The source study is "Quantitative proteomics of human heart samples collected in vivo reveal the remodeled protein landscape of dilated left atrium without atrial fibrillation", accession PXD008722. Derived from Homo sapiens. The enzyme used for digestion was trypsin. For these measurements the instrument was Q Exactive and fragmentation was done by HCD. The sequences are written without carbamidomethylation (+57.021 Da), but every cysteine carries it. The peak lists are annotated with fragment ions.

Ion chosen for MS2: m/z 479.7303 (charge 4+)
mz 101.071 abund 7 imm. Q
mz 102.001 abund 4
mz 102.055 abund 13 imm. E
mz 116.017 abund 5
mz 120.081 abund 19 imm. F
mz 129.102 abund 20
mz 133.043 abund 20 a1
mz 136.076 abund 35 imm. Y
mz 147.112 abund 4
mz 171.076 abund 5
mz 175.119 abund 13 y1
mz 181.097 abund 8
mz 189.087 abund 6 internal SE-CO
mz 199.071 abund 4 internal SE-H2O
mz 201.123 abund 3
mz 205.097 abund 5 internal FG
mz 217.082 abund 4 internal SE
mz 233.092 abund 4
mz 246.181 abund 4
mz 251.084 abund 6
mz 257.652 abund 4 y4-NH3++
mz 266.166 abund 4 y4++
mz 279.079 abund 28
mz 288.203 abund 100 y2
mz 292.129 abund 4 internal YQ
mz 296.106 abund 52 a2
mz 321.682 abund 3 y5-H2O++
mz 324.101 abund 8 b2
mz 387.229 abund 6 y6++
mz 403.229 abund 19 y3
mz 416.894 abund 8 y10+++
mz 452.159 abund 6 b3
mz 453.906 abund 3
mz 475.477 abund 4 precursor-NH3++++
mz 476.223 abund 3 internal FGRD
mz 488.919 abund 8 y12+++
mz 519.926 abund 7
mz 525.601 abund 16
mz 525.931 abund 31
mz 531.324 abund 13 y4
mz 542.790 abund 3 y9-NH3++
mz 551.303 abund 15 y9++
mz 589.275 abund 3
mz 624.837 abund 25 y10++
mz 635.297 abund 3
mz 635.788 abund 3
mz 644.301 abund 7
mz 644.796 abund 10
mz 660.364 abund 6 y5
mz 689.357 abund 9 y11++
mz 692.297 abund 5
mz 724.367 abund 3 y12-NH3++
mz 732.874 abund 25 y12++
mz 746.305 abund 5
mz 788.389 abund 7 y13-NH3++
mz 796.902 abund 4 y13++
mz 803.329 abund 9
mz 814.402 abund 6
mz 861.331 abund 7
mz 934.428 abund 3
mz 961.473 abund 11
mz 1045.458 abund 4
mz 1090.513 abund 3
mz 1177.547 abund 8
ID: CYQSEFGRDLEKDIR - secure, 99%
Formula: C81H126N24O28S; Precursor mass error: +1.4 ppm; Matched intensity: 67%; Backbone bonds with an ion: 11 of 14; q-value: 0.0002; From protein: Annexin A7 (ANXA7, P20073); Location: 298-312; Neutral mass: 1914.892 Da; Stretches of unproven order: C1-Y2, G7-D9